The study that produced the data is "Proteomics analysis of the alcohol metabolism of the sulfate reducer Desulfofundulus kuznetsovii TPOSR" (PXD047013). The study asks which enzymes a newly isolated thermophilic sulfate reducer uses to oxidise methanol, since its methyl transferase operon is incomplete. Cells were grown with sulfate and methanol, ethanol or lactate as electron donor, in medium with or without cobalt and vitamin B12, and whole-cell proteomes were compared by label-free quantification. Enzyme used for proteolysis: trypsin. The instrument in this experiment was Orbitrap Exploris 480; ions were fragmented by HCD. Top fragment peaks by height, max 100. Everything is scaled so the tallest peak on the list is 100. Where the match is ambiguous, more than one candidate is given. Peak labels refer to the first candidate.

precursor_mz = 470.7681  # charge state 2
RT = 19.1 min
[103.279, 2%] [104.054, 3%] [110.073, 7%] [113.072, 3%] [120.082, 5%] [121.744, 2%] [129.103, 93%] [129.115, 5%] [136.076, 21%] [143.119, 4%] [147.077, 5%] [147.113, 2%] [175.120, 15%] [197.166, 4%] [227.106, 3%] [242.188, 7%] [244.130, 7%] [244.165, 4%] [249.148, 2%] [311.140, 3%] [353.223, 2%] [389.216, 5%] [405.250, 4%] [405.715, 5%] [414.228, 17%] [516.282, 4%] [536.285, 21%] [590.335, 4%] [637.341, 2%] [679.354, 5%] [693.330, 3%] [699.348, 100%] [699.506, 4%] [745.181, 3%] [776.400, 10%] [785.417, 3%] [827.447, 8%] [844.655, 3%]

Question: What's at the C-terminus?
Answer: That is arginine (R).

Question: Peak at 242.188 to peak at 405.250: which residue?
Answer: The difference is 163.062, which corresponds to tyrosine (Y), residue mass 163.063.

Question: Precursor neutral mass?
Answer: Take the m/z, subtract 1.00728, multiply what remains by 2, and you get 939.522 Da.

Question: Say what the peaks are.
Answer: 175.120 (y1) | 389.216 (y3) | 536.285 (y4) | 699.348 (y5) | 827.447 (y6) | 414.228 (y6(2+)) | 242.188 (b2) | 405.250 (b3) | 405.715 (y6-NH3(2+)) | 311.140 (internal-YF) | 120.082 (immonium F) | 129.115 (immonium R) | 136.076 (immonium Y)

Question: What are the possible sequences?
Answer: LKYFVDR
Confidence: 99%
Lower-ranked matches: none found

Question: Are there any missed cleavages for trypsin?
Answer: Yes, 1; the enzyme did not cut after K2.

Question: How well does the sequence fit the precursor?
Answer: The calculated m/z comes out at 470.7662, for an error of +4.1 ppm.

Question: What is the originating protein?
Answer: Tetraprenyl-beta-curcumene synthase (SAMN02745219_01637, A0A1M6G5P4, Desulfofundulus thermosubterraneus), residues 292 to 298.